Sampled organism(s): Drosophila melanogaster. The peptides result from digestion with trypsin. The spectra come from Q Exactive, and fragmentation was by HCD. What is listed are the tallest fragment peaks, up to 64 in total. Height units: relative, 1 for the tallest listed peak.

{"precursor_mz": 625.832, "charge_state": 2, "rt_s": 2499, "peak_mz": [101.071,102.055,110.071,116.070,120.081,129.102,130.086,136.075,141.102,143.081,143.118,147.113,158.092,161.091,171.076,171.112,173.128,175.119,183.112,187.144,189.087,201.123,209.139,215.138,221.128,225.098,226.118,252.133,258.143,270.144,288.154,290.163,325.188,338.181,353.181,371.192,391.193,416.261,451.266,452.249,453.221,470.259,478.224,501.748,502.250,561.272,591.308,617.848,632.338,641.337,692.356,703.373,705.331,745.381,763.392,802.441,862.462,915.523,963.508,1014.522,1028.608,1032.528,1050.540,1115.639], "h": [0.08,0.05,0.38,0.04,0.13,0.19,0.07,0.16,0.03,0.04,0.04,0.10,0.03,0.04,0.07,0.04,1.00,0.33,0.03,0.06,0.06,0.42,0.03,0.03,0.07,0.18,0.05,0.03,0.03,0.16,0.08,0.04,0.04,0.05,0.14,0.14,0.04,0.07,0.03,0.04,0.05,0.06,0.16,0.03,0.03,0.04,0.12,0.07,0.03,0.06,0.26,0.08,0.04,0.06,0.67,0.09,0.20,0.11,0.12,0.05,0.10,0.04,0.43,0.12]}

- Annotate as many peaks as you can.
  y1 +R = 175.12, y3 +TD = 391.19, y4 +S = 478.22, y5 +L = 591.31, y6 +T = 692.36, y7 +A = 763.39, y8 +V = 862.46, y9 +T = 963.51, y10 +S = 1050.54, b2 +SI = 201.12, b3 +S = 288.15, y1-NH3 = 158.09, y7-H2O = 745.38, y10-H2O = 1032.53, b2-H2O = 183.11, b3-H2O = 270.14, b4-H2O = 371.19, b5-H2O = 470.26, a2 = 173.13, internal VA-CO = 143.12, internal ST-CO = 161.09, internal ST-H2O = 171.08, internal VA = 171.11, internal TL-CO = 187.14, internal ST = 189.09, internal TL = 215.14

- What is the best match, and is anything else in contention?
  SISTVATLSTDR
P(correct): 0.99
Could also be: none close